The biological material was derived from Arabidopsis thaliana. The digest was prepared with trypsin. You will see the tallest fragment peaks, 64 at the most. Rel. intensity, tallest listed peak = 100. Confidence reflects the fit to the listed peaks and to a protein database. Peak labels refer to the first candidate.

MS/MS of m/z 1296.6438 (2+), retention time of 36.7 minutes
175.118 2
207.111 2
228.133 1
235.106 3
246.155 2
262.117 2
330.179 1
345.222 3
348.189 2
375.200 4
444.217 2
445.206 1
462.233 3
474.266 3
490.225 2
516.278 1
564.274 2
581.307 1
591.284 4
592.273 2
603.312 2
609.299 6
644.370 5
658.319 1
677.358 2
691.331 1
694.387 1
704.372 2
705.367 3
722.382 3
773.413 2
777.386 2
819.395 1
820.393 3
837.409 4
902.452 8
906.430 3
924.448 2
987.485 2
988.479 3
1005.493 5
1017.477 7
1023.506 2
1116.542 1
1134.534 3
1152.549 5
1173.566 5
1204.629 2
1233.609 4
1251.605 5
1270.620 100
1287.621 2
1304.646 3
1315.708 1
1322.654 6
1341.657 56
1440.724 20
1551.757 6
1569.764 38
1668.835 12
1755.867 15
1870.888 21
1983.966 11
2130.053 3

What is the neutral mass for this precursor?
2591.273 Da, obtained as 2 × (m/z − 1.00728).

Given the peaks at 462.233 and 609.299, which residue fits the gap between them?
Subtraction gives 147.066, which matches the residue mass of phenylalanine (F) (147.068).

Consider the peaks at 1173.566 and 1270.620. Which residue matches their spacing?
They sit 97.054 apart, and that matches proline (P) (residue mass 97.053).

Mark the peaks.
ion	m/z
y1	175.118
y2	246.155
y3	345.222
y4	474.266
y6	644.370
y7	773.413
y8	902.452
y9	1017.477
y10	1116.542
y11	1173.566
y12	1270.620
y13	1341.657
y14	1440.724
y15	1569.764
y16	1668.835
y17	1755.867
y18	1870.888
y19	1983.966
b2	235.106
b3	348.189
b4	462.233
b5	609.299
b6	722.382
b7	837.409
b8	924.448
b9	1023.506
b10	1152.549
b12	1322.654
y15-H2O	1551.757
b3-H2O	330.179
b4-H2O	444.217
b4-NH3	445.206
b5-H2O	591.284
b5-NH3	592.273
b6-H2O	704.372
b7-H2O	819.395
b8-H2O	906.430
b9-H2O	1005.493
b10-H2O	1134.534
b11-H2O	1233.609
b12-H2O	1304.646
a2	207.111
a5	581.307
a6	694.387
precursor-H2O++	1287.621
int. LN	228.133
int. NF	262.117
int. FLN	375.200
int. NFLD	490.225

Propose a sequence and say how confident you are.
SFLNFLDSVEVAPGVDEEGLEVAR
Reliability: 99%

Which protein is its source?
Tetratricopeptide repeat (TPR)-like superfamily protein (TPR8, F4JG03), residues 17 to 40; number of other genes with the same peptide: 2.

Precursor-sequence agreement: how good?
Calculated m/z 1296.6450 implies an error of -1.0 ppm.

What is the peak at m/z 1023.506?
That peak, m/z 1023.506, is b9: the first 9 residues (SFLNFLDSV), charge 1+.

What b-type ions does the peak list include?
b2, b3, b4, b5, b6, b7, b8, b9, b10 and b12.